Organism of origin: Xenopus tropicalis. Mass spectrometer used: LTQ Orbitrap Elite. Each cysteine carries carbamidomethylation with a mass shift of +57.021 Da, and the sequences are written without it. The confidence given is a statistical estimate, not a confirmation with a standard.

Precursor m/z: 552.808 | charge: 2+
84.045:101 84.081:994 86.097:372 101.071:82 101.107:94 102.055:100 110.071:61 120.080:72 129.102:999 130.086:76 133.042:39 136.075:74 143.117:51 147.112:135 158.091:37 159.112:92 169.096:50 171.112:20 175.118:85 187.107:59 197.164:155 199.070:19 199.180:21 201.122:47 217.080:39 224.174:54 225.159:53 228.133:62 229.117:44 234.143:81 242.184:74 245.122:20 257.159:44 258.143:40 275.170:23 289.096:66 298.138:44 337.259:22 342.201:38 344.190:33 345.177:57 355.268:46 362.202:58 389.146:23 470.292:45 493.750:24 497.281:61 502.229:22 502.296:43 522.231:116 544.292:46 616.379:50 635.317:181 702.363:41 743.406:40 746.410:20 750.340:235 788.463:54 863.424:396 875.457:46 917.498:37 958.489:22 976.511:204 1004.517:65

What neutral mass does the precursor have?
First m/z − 1.00728, then × 2: 1103.601 Da.

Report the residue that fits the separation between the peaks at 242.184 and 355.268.
They sit 113.084 apart, and that matches leucine or isoleucine (L/I) (residue mass 113.084).

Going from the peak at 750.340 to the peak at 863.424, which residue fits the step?
The observed gap, 113.084, agrees with the residue mass of leucine or isoleucine (L/I), 113.084.

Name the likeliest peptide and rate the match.
KLIDLCQSK [0.99]

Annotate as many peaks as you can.
84.045 is immonium Q-NH3; 84.081 is immonium K-NH3; 86.097 is immonium L/I; 101.071 is immonium Q; 101.107 is a1; 129.102 is y1-H2O; 130.086 is y1-NH3; 133.042 is immonium C(cam); 147.112 is y1; 224.174 is b2-H2O; 225.159 is b2-NH3; 234.143 is y2; 242.184 is b2; 337.259 is b3-H2O; 342.201 is int LID; 344.190 is y3-H2O; 345.177 is y3-NH3; 355.268 is b3; 362.202 is y3; 389.146 is int DLC; 470.292 is b4; 502.229 is int IDLC; 522.231 is y4; 544.292 is prec-NH3^2; 635.317 is y5; 743.406 is b6; 750.340 is y6; 863.424 is y7; 958.489 is b8; 976.511 is y8

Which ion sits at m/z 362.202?
m/z 362.202, ion y3, the last 3 residues (QSK), charge 1+.

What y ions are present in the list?
y1, y2, y3, y4, y5, y6, y7 and y8.